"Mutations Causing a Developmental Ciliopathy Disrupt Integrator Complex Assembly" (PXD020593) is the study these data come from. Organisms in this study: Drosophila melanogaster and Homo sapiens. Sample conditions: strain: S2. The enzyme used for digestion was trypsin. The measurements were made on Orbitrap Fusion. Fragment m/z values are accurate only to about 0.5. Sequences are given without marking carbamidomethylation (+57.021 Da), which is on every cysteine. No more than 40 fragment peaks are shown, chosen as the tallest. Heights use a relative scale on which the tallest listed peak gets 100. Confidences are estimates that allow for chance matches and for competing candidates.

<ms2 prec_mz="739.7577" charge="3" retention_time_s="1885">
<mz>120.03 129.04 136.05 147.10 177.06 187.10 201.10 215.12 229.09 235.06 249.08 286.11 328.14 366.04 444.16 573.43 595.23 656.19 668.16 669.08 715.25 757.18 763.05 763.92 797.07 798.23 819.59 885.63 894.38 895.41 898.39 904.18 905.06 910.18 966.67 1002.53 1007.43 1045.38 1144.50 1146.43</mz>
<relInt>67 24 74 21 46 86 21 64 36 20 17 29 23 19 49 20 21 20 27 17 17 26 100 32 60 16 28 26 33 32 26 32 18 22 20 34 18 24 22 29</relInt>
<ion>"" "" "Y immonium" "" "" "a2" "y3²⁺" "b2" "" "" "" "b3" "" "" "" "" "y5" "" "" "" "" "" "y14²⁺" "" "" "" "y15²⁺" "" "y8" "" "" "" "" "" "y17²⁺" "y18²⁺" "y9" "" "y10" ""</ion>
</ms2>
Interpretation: TLAYMLPAIVHIGNQPPIIR
Conf.: 90%
Runners-up: none found
Mods: none
Elemental formula: C103H169N27O25S
Monoisotopic mass: 2216.2504 Da
Precursor error: +0.4 ppm
Backbone bonds with an ion: 9 of 19
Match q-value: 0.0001
Stretches of unproven order: T1-L2, Y4-M5, P7-V10, G13-Q15, I18-R20